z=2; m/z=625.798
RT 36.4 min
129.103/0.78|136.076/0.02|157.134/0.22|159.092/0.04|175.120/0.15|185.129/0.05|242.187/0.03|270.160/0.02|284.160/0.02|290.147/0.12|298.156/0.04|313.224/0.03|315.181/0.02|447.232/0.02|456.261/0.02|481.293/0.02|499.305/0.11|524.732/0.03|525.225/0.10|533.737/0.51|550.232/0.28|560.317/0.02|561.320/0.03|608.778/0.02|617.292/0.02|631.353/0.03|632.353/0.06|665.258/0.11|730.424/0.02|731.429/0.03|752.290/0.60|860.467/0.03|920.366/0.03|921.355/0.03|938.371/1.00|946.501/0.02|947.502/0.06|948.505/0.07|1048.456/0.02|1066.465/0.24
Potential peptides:
- AIKWSDMEDR (0.99)
Monoisotopic mass: 1249.5761 Da
Intensity explained: 73%
Cleavages seen: 7 of 9
From protein: N-acetyllactosaminide beta-1,6-N-acetylglucosaminyl-transferase (GCNT2, Q8N0V5)
Location: 325-334
Protein's organism: Homo sapiens
Measured neutral mass: 1249.581 Da
Explained peaks: 175.120 -> y1, 290.147 -> y2, 550.232 -> y4, 665.258 -> y5, 752.290 -> y6, 938.371 -> y7, 1066.465 -> y8, 533.737 -> y8^2+, 185.129 -> b2, 313.224 -> b3, 499.305 -> b4, 920.366 -> y7-18, 1048.456 -> y8-18, 524.732 -> y8-18^2+, 525.225 -> y8-17^2+, 481.293 -> b4-18, 157.134 -> a2, 242.187 -> int. IK, 315.181 -> int. KW, 159.092 -> imm(W)

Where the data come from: The sample derives from Homo sapiens. Digestion protease: trypsin. Fragmentation technique: HCD.